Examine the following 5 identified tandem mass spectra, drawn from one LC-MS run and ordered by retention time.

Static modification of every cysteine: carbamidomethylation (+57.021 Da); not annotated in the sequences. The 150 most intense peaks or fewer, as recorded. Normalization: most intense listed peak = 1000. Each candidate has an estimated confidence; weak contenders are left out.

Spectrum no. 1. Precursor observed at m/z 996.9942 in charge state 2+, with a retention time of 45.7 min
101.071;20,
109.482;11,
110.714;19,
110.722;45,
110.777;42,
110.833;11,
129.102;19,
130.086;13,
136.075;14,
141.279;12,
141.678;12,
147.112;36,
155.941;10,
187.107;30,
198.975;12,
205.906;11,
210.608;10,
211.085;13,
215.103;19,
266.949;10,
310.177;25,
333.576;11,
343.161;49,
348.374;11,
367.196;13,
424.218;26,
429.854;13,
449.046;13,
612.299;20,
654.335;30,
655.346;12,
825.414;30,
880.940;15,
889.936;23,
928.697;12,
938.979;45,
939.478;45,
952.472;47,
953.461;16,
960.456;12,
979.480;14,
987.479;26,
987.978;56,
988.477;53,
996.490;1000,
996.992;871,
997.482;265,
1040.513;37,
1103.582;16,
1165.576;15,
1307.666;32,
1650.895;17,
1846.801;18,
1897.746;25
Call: DVQLNDAAGRPATASTGGYK via the M+1 peak, 99%
Fragment assignments: 101.07: imm Q, 129.10: y1-H2O, 130.09: y1-NH3, 136.08: imm Y, 147.11: y1, 187.11: a2, 215.10: b2, 310.18: y2, 343.16: b3, 367.20: y3, 424.22: y4, 612.30: y6, 654.34: y14++, 825.41: y17++, 880.94: y18-NH3++, 938.98: y19++, 939.48: y19++ iso1, 952.47: y10, 987.48: p-H2O++, 987.98: p-NH3++, 988.48: p-NH3++ iso1, 996.49: p++, 996.99: p++ iso1, 1040.51: b10, 1307.67: y14

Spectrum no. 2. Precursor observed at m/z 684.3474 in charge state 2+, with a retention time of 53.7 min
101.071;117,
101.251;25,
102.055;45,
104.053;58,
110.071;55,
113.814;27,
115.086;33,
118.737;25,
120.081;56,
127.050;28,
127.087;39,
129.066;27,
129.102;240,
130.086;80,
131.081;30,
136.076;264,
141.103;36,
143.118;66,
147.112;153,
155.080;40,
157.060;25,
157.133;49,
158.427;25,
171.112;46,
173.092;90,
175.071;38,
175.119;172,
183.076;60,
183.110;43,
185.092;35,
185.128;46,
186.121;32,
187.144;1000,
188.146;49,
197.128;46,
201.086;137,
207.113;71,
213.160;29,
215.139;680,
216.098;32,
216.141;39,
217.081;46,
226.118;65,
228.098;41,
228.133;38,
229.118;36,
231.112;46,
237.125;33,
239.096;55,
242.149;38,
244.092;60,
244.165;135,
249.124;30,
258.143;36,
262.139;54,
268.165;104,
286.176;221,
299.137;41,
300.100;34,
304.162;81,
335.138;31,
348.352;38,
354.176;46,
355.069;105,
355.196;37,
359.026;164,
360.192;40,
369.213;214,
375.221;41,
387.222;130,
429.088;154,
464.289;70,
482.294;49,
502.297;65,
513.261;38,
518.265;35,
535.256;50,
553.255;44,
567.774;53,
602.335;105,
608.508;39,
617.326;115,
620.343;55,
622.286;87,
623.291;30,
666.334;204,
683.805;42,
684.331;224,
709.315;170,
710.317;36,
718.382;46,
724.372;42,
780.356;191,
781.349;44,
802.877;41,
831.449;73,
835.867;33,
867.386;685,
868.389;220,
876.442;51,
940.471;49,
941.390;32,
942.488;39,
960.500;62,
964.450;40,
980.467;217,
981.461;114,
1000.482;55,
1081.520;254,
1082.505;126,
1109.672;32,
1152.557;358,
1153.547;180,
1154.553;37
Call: TLATISASSCIDK via the M+1 peak, 99%
Fragment assignments: 129.10: y1-H2O, 130.09: y1-NH3, 147.11: y1, 155.08: AT-H2O internal, 157.06: SS-H2O internal, 157.13: LA-CO internal, 173.09: AT internal, 175.07: SS internal, 185.13: LA internal, 187.14: a2, 188.15: a2 iso1, 197.13: b2-H2O, 215.14: b2, 216.14: b2 iso1, 229.12: ID internal, 262.14: y2, 268.17: b3-H2O, 286.18: b3, 369.21: b4-H2O, 375.22: y3, 387.22: b4, 482.29: b5-H2O, 535.26: y4, 567.77: y11-H2O++, 622.29: y5, 623.29: y5 iso1, 709.32: y6, 710.32: y6 iso1, 780.36: y7, 867.39: y8, 868.39: y8 iso1, 980.47: y9, 1081.52: y10, 1152.56: y11

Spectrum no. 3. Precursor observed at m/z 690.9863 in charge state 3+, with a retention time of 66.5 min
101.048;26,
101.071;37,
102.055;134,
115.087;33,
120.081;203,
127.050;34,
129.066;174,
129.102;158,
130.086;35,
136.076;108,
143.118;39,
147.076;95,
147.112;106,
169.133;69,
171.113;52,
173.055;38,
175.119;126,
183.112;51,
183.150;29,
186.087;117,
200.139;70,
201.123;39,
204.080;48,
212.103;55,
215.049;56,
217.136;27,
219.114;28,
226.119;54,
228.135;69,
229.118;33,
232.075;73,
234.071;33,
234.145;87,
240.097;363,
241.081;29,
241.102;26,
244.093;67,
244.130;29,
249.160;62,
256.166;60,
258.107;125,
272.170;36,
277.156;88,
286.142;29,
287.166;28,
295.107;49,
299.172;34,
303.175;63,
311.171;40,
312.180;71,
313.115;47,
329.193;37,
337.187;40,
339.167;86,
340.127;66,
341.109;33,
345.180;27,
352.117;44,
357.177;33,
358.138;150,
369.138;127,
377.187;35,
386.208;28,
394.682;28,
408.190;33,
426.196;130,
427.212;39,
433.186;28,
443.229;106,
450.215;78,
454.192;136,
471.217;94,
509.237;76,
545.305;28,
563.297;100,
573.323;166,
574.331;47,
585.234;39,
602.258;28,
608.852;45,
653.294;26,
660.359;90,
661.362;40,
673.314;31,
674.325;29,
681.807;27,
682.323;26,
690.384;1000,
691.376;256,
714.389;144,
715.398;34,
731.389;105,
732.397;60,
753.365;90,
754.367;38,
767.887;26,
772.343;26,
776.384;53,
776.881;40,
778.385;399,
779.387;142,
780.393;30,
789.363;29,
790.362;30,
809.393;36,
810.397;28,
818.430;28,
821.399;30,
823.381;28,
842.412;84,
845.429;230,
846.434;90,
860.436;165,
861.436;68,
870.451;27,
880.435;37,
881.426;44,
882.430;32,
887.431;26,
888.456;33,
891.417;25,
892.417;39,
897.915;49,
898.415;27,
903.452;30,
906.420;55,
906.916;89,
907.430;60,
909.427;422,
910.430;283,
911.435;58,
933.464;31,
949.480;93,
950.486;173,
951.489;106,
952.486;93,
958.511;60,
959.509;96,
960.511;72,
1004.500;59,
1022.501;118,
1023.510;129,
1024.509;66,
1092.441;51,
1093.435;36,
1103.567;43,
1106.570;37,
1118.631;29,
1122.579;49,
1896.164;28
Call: EQEMDSDKFVEASPLESK via the M+2 peak, 99%
Fragment assignments: 101.07: imm Q, 102.06: a1, 120.08: imm F, 129.10: y1-H2O, 130.09: y1-NH3, 147.11: y1, 234.15: y2, 240.10: b2-H2O, 241.08: b2-NH3, 241.10: b2-H2O iso1, 258.11: b2, 287.17: y5++, 345.18: y3-H2O, 369.14: b3-H2O, 573.32: y5, 574.33: y5 iso1, 660.36: y6, 661.36: y6 iso1, 731.39: y7, 732.40: y7 iso1, 776.38: y14++, 776.88: y14++ iso1, 842.41: y8-H2O, 860.44: y8, 861.44: y8 iso1, 897.92: y16-NH3++, 898.42: y16-NH3++ iso1, 906.42: y16++, 906.92: y16++ iso1, 959.51: y9, 960.51: y9 iso1, 1092.44: b9-H2O, 1093.44: b9-H2O iso1, 1106.57: y10

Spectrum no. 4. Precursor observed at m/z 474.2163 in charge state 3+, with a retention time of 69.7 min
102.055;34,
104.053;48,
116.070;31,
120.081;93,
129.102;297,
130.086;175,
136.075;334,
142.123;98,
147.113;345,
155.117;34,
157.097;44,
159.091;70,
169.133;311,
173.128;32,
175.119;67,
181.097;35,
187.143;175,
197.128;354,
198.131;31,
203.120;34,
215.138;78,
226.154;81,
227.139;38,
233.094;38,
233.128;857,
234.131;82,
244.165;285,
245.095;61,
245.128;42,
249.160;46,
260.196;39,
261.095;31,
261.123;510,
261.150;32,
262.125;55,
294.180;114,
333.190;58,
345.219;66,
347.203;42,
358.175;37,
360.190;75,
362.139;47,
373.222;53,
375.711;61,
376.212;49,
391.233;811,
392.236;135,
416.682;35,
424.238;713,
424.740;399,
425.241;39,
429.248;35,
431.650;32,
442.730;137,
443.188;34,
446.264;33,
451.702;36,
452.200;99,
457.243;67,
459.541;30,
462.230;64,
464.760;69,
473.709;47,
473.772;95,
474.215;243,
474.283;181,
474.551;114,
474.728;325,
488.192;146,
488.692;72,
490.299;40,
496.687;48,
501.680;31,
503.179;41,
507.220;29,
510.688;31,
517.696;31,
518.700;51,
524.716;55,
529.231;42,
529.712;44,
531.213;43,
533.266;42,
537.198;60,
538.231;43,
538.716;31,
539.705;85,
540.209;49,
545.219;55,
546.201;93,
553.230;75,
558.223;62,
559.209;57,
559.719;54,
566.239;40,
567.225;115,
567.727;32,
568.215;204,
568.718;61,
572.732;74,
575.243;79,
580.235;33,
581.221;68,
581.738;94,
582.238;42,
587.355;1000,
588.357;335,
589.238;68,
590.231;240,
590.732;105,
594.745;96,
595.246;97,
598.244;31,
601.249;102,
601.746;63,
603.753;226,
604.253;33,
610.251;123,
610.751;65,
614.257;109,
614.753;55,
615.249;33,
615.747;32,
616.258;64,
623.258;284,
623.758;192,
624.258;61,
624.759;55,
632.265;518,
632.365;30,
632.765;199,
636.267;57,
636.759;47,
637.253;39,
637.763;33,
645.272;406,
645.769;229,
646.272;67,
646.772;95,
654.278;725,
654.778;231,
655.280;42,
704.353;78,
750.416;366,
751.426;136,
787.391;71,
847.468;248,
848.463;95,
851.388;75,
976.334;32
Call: ITMELYADTTPK + a calcium ion in place of two protons (+37.947 Da) (site open), 90%
Fragment assignments: 102.06: imm E, 104.05: imm M, 129.10: y1-H2O, 130.09: y1-NH3, 136.08: imm Y, 147.11: y1, 187.14: a2, 197.13: b2-H2O, 198.13: b2-H2O iso1, 215.14: b2, 226.15: y2-H2O, 227.14: y2-NH3, 244.17: y2, 362.14: TME internal, 446.26: y4, 474.22: p+++, 474.55: p+++ iso1, 529.23: y9-H2O++, 538.23: y9++, 581.22: y5-H2O, 594.75: y10-H2O++, 595.25: y10-NH3++, 603.75: y10++, 604.25: y10++ iso1, 645.27: y11-H2O++, 645.77: y11-H2O++ iso1, 646.27: y11-H2O++ iso2, 646.77: y11-H2O++ iso3, 654.28: y11++, 654.78: y11++ iso1, 655.28: y11++ iso2

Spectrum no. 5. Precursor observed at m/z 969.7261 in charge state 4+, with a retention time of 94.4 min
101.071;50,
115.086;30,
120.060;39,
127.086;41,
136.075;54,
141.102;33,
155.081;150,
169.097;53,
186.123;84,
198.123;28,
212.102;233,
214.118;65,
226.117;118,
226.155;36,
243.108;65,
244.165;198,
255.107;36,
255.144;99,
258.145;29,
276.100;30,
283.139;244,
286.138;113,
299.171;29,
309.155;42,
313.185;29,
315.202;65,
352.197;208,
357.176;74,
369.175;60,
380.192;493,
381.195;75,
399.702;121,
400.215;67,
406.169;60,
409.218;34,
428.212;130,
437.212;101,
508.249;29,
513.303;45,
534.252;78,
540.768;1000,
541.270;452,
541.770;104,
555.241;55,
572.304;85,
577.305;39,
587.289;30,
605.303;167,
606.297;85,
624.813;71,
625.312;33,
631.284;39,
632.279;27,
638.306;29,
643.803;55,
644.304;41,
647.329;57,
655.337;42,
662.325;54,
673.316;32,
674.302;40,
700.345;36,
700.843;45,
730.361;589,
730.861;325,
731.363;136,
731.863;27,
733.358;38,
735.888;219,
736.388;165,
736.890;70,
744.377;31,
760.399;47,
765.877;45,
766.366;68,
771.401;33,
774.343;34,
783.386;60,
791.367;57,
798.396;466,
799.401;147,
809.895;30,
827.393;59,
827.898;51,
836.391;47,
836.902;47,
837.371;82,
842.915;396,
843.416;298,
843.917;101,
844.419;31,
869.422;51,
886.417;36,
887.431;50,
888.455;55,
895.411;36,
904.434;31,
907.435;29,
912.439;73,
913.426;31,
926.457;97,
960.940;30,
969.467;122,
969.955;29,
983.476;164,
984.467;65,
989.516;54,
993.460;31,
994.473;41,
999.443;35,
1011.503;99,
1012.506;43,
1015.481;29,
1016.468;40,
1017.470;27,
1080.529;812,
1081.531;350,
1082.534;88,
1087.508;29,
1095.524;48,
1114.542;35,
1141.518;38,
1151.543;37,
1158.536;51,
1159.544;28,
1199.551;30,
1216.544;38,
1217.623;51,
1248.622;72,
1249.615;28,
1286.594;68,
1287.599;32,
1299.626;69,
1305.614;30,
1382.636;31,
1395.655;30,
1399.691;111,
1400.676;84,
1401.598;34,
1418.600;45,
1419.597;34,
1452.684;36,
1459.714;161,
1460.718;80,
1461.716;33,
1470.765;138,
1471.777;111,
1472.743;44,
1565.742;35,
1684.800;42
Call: DGIAALNQEVM(+15.99)QLGQSLYNQPGAPGGPAPGGAPEGAEAPK via the M+2 peak, 98%
Fragment assignments: 101.07: imm Q, 127.09: PG-CO internal, 136.08: imm Y, 141.10: AP-CO internal, 155.08: PG internal, 169.10: AP internal, 198.12: QP-CO internal, 212.10: PGG internal, 226.12: QP internal, 226.16: y2-H2O, 243.11: NQ internal, 244.17: y2, 258.15: y5++, 276.10: M(+15.99)Q internal, 283.14: QPG internal, 286.14: b3, 299.17: ALN internal, 309.16: PGGP internal, 313.19: GIAA internal, 315.20: y3, 357.18: b4, 369.18: AEAP internal, 380.19: PGAPG internal, 381.20: PGAPG internal iso1, 399.70: y8++, 400.22: a5, 406.17: YNQ internal, 428.21: b5, 437.21: PGAPGG internal, 540.77: y12++, 541.27: y12++ iso1, 541.77: y12++ iso2, 555.24: PEGAEA internal, 572.30: y6, 624.81: y14++, 625.31: y14++ iso1, 638.31: b7-NH3, 655.34: b7, 673.32: y16-NH3++, 730.36: y17++, 730.86: y17++ iso1, 731.36: y17++ iso2, 731.86: y17++ iso3, 765.88: y18++, 766.37: b8-NH3, 783.39: b8, 798.40: y8, 799.40: y8 iso1, 842.92: y20++, 843.42: y20++ iso1, 843.92: y20++ iso2, 844.42: y20++ iso3, 869.42: y9, 895.41: b9-NH3, 912.44: b9, 926.46: y10, 983.48: y11, 994.47: b10-NH3, 1011.50: b10, 1012.51: b10 iso1, 1080.53: y12, 1081.53: y12 iso1, 1082.53: y12 iso2, 1141.52: b11-NH3, 1158.54: b11, 1159.54: b11 iso1, 1248.62: y14, 1249.62: y14 iso1, 1286.59: b12, 1287.60: b12 iso1, 1399.69: b13, 1459.71: y17, 1460.72: y17 iso1, 1461.72: y17 iso2

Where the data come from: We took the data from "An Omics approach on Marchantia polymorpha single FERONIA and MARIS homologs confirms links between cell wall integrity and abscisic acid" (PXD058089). The sample was obtained from Marchantia polymorpha. Sample conditions: run type: fraction series; material: thallus with rhizoids; pooled conditions: Tak-1, Tak-2, Mpfer-1, Mpmri-1; extract: strong cation exchange fractionation; fraction: SCX fraction 5. Cleavage enzyme: trypsin. Mass spectrometer: Q Exactive Plus. Fragmentation method: HCD.